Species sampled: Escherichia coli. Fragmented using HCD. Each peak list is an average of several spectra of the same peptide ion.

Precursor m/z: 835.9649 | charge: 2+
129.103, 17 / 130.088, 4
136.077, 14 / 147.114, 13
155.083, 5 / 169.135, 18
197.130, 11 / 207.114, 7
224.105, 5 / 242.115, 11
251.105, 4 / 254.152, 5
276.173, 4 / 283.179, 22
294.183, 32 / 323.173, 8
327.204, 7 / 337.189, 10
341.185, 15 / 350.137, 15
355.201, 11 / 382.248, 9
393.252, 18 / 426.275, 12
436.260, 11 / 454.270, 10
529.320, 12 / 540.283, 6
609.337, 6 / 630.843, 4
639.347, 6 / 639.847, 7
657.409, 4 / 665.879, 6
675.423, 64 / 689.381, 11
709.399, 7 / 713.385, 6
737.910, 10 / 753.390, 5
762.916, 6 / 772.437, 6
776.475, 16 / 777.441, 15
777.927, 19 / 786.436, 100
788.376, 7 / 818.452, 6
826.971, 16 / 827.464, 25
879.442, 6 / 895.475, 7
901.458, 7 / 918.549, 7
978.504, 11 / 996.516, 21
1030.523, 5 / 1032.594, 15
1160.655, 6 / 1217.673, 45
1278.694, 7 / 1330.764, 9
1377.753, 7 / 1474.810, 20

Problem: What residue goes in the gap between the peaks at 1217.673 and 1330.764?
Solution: Difference 113.091, in line with leucine or isoleucine (L/I) (residue mass 113.084).

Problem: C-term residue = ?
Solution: Lysine (K)

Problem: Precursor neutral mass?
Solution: The m/z less the proton mass (1.00728), all multiplied by 2, is 1669.915 Da.

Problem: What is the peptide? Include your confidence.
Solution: {"VPGSIGQN(+14.02)QTPGKVFK": 0.99}

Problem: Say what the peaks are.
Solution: 129.103: y1-H2O, 130.088: y1-NH3, 147.114: y1, 155.083: internal-PG, 169.135: a2, 197.130: b2, 224.105: internal-PGS-H2O, 242.115: internal-PGS, 254.152: b3, 276.173: y2-H2O, 283.179: internal-PGK, 294.183: y2, 323.173: b4-H2O, 341.185: b4, 355.201: internal-PGSI, 382.248: internal-PGKV, 393.252: y3, 426.275: a5, 436.260: b5-H2O, 454.270: b5, 529.320: internal-PGKVF, 540.283: internal-PGSIGQ, 609.337: y11++, 630.843: b13-H2O++, 639.347: b7, 639.847: b13++, 665.879: y12++, 675.423: y6, 689.381: b14++, 709.399: y13++, 737.910: y14++, 762.916: b15++, 776.475: y7, 777.441: y15-H2O++, 777.927: y15-NH3++, 786.436: y15++, 826.971: prec-H2O++, 827.464: prec-NH3++, 895.475: b9, 978.504: b10-H2O, 996.516: b10, 1032.594: y9, 1160.655: y10, 1217.673: y11, 1278.694: b13, 1330.764: y12, 1377.753: b14, 1474.810: y14